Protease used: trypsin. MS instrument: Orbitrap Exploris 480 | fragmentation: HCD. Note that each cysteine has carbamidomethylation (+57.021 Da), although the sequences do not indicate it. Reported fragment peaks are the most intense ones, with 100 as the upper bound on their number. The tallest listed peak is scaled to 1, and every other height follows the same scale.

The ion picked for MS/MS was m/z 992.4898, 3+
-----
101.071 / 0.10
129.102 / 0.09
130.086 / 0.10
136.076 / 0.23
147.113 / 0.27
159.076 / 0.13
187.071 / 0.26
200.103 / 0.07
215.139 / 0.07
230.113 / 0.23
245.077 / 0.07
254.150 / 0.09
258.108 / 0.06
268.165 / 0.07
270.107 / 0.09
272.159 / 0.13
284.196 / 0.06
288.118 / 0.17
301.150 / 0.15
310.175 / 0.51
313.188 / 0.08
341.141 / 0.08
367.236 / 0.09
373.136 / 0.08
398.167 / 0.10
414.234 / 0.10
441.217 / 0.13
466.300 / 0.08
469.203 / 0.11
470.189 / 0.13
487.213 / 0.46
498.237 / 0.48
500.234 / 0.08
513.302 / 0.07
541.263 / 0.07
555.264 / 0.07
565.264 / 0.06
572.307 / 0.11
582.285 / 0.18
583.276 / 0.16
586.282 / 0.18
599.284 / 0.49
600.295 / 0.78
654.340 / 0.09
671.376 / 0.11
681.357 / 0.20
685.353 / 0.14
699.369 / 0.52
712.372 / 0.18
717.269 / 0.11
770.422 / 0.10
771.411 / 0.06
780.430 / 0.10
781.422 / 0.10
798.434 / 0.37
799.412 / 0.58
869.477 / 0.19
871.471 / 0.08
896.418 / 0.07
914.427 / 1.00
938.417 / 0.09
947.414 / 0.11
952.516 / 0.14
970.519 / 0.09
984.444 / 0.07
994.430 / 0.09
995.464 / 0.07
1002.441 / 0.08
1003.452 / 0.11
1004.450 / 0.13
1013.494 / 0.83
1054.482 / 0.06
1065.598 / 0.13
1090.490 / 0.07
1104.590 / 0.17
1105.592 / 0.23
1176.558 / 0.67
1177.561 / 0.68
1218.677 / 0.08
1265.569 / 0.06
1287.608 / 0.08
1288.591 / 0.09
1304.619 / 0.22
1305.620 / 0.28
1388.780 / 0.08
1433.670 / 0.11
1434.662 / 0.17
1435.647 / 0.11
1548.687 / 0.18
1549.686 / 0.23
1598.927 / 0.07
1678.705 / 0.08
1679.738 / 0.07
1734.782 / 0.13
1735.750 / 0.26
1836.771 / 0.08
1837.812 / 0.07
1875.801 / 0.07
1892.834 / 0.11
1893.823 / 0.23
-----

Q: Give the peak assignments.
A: immonium Q (101.071), y1-H2O (129.102), y1-NH3 (130.086), immonium Y (136.076), y1 (147.113), a2 (159.076), b2 (187.071), internal-QA (200.103), internal-TL (215.139), internal-TQ (230.113), internal-ED (245.077), internal-VAT-H2O (254.150), internal-EQ (258.108), b3-H2O (270.107), internal-VAT (272.159), internal-AIV (284.196), b3 (288.118), internal-TQA (301.150), y2 (310.175), internal-QAI (313.188), internal-DEQ (373.136), b4-H2O (398.167), internal-TQAI (414.234), y3 (441.217), b5-H2O (469.203), b5-NH3 (470.189), b5 (487.213), y4 (498.237), a6 (572.307), b6-H2O (582.285), b6-NH3 (583.276), y5 (599.284), b6 (600.295), a7 (671.376), b7-H2O (681.357), b7 (699.369), y6 (712.372), b8-H2O (780.430), b8 (798.434), b9 (869.477), y8-H2O (896.418), y8 (914.427), b10-H2O (952.516), b10 (970.519), y18++ (1003.452), y9 (1013.494), b11-H2O (1065.598), y10 (1176.558), y10 isotope (1177.561), y11 (1304.619), y11 isotope (1305.620), y12 (1433.670), y12 isotope (1434.662), y13 (1548.687), y13 isotope (1549.686), y17-NH3 (1875.801), y17 (1892.834), y17 isotope (1893.823)

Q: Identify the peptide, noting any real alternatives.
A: GETQAIVVATLGTGEDEQYVDSLTGMYK
Confidence in the match: 0.90

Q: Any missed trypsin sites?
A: No.

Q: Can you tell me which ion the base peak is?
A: The ion at m/z 914.427 is y8, corresponding to the last 8 residues (DSLTGMYK), charge 1+.

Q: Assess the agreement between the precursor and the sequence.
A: The calculated m/z is 992.4779, so the error is +12.0 ppm.